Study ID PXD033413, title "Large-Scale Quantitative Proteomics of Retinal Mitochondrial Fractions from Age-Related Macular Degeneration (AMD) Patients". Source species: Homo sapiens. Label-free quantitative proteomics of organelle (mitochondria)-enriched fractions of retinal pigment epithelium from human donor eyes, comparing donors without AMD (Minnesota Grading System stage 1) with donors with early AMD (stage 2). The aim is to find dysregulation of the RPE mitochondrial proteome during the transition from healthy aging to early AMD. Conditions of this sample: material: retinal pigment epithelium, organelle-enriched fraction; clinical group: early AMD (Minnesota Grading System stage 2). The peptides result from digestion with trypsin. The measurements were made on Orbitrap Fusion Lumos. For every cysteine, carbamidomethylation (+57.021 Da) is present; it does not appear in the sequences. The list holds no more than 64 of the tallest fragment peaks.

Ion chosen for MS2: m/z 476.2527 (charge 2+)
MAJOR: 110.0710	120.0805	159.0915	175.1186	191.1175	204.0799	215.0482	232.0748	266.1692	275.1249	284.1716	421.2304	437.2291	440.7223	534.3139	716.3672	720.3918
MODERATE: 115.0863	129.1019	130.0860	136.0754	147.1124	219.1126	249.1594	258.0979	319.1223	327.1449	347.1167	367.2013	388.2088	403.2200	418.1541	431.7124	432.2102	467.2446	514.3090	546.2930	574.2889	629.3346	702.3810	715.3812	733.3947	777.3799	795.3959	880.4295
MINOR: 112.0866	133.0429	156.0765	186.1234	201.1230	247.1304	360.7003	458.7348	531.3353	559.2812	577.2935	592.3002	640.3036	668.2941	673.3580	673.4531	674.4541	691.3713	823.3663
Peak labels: -
Putative IDs: no peptide assigned
Measured neutral mass: 950.491 Da